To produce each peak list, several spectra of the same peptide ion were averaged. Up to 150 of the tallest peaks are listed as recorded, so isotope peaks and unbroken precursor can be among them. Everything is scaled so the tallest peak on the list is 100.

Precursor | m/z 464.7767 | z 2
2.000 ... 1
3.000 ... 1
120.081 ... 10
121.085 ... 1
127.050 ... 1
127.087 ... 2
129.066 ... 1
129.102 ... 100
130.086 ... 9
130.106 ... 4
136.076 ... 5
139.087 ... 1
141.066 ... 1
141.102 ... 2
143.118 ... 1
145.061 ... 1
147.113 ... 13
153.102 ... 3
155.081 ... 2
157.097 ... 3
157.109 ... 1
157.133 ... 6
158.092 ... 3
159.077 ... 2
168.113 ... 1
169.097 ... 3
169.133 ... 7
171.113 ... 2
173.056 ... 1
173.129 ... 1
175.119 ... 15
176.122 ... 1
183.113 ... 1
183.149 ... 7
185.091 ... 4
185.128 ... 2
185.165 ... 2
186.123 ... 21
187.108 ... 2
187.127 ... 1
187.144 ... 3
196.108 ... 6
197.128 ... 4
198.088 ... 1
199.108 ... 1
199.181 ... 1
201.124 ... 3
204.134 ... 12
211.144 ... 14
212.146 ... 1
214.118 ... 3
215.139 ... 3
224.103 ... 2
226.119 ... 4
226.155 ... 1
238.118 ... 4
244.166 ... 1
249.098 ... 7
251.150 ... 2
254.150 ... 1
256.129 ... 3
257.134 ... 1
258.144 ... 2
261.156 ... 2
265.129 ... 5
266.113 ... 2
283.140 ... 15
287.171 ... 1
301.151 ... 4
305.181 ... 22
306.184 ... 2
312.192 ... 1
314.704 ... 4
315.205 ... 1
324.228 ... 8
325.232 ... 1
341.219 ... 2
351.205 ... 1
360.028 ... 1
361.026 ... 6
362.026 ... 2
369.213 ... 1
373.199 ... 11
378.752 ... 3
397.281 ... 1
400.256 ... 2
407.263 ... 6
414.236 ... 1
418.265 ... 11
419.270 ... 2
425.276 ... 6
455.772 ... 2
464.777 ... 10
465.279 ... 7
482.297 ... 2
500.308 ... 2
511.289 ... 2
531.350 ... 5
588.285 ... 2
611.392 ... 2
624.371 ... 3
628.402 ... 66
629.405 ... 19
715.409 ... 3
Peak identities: 147.11 y1 +K, 204.13 y2 +G, 305.18 y3 +T, 418.27 y4 +L, 531.35 y5 +L, 628.40 y6 +P, 314.70 y6++, 378.75 y7++ +K, 407.26 y8++ +G, 173.06 b2 +DG, 301.15 b3 +K, 511.29 b5 +PL, 624.37 b6 +L, 129.10 y1-H2O, 130.09 y1-NH3, 186.12 y2-H2O, 187.11 y2-NH3, 287.17 y3-H2O, 400.26 y4-H2O, 201.12 y4-NH3++, 283.14 b3-H2O, 145.06 a2, 455.77 parent-H2O++, 464.78 parent++, 324.23 internal PLL, 425.28 internal PLLT, 482.30 internal PLLTG, 130.11 y1-H2O isotope, 187.13 y2-H2O isotope, 306.18 y3 isotope, 315.21 y6++ isotope, 325.23 internal PLL isotope, 419.27 y4 isotope, 465.28 parent++ isotope, 629.41 y6 isotope
Best match: DGKPLLTGK
Probability: 0.99
PTMs: none | Formula: C41H73N11O13 | Monoisotopic mass: 927.5389 Da | Bonds covered: 8 of 8 | Taxon: Escherichia coli

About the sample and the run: The sample under study is from Escherichia coli. Fragmentation used: HCD.